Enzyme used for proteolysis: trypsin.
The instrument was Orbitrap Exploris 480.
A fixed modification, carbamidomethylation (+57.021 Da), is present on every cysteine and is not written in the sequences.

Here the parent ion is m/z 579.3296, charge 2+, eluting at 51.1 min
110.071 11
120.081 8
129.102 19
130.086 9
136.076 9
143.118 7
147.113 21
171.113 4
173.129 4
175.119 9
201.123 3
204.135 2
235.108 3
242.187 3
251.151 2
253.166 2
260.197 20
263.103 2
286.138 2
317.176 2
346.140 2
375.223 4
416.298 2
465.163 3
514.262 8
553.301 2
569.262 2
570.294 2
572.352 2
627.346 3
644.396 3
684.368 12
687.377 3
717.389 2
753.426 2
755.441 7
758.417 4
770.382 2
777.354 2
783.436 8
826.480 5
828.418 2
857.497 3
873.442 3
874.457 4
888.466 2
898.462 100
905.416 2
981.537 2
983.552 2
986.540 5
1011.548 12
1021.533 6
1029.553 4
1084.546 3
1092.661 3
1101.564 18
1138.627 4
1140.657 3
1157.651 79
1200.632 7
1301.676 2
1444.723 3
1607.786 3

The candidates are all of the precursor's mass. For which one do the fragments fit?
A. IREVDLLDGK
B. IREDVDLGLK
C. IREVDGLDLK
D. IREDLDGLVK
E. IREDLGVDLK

Final answer: E, IREDLGVDLK. A count of matched b and y ions gives 4 for A, 7 for B, 7 for C, 6 for D and 11 for E.

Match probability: 99%
Identified fragments:
m/z 147.113: y1+
m/z 260.197: y2+
m/z 375.223: y3+
m/z 644.396: y6+
m/z 888.466: y8+
m/z 514.262: b4+
m/z 627.346: b5+
m/z 684.368: b6+
m/z 783.436: b7+
m/z 898.462: b8+
m/z 1011.548: b9+
m/z 129.102: y1-H2O+
m/z 130.086: y1-NH3+
m/z 242.187: y2-H2O+
m/z 253.166: b2-NH3+
m/z 755.441: a7+
m/z 983.552: a9+
m/z 1157.651: prec+
m/z 143.118: internal LG-CO
m/z 171.113: internal LG
m/z 286.138: internal DLG